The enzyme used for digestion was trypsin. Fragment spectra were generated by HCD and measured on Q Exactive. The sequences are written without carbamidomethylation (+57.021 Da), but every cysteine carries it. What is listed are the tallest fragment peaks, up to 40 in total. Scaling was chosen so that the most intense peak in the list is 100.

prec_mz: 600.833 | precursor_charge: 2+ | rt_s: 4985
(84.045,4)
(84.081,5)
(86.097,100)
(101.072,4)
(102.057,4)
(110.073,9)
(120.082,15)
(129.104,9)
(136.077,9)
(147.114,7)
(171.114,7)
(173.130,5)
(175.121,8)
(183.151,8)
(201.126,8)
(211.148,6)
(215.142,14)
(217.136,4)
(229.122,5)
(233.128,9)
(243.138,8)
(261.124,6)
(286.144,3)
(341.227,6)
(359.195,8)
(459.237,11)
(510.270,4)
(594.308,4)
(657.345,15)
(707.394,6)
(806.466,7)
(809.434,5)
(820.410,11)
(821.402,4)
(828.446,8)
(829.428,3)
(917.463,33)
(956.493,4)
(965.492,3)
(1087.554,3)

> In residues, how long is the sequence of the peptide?
10 amino acid residues.

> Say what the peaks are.
175.121: y1 +R; 510.270: y4 +TAY; 657.345: y5 +F; 820.410: y6 +Y; 917.463: y7 +P; 459.237: y7^2; 1087.554: y9 +GI; 171.114: b2 +IG; 183.151: int. IP-28; 211.148: int. IP; 261.124: int. PY; 86.097: L/I immonium; 120.082: F immonium; 136.077: Y immonium

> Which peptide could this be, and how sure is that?
1. IGIPYFTAYR [0.99]

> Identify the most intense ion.
Peak at m/z 86.097, assigned L/I immonium: the immonium ion of leucine or isoleucine.

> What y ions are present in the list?
y1, y4, y5, y6, y7 and y9.

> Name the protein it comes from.
Quinone oxidoreductase (CRYZ, Q08257), residues 129 to 138.

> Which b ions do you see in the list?
b2.